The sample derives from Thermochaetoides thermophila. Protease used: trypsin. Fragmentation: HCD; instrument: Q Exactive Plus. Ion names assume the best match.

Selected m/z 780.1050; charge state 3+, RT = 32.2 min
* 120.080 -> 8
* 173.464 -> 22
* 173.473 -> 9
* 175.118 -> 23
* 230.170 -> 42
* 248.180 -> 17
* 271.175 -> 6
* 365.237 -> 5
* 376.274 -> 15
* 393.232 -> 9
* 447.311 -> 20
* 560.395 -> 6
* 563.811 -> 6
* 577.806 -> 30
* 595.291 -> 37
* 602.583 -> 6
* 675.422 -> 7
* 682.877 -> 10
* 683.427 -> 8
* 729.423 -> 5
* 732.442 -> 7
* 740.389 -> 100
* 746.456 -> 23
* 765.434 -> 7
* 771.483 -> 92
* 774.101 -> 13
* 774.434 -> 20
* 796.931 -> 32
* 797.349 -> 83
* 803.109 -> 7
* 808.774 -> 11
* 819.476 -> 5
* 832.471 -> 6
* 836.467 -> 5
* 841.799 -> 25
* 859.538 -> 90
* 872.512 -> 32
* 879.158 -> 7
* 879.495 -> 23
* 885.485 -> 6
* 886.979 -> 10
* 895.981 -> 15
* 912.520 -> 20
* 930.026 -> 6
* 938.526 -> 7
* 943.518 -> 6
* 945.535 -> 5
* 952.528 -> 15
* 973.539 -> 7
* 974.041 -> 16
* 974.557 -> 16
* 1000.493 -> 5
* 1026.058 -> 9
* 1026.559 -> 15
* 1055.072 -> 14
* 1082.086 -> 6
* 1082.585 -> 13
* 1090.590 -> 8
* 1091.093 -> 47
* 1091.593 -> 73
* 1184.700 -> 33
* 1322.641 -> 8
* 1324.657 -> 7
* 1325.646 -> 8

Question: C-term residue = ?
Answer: The residue is arginine (R).

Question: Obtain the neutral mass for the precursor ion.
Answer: 2337.293 Da, which is the difference m/z − 1.00728 multiplied by 3.

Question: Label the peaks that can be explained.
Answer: {"120.080": "imm. F", "175.118": "y1", "230.170": "tag ion", "271.175": "y2-NH3", "365.237": "a1", "393.232": "b1", "577.806": "b6++", "595.291": "b3", "682.877": "b8++", "683.427": "internal-DK[TMT6plex]PL", "729.423": "y6-NH3", "740.389": "b9++", "746.456": "y6", "771.483": "y11++", "774.101": "precursor-H2O+++", "774.434": "precursor-NH3+++", "796.931": "b10++", "797.349": "b5", "859.538": "y7", "872.512": "y13++", "886.979": "b12-H2O++", "895.981": "b12++", "930.026": "y14++", "943.518": "b13-H2O++", "952.528": "b13++", "973.539": "y15++", "974.557": "y8", "1026.058": "b14++", "1026.559": "b14++ isotope", "1184.700": "y10"}

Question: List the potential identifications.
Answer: [TMT6plex]-YSDSDK[TMT6plex]PLDLPTLFLR (0.99)

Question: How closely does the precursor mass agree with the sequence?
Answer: theoretical_mz=780.1068; error=-2.3 ppm.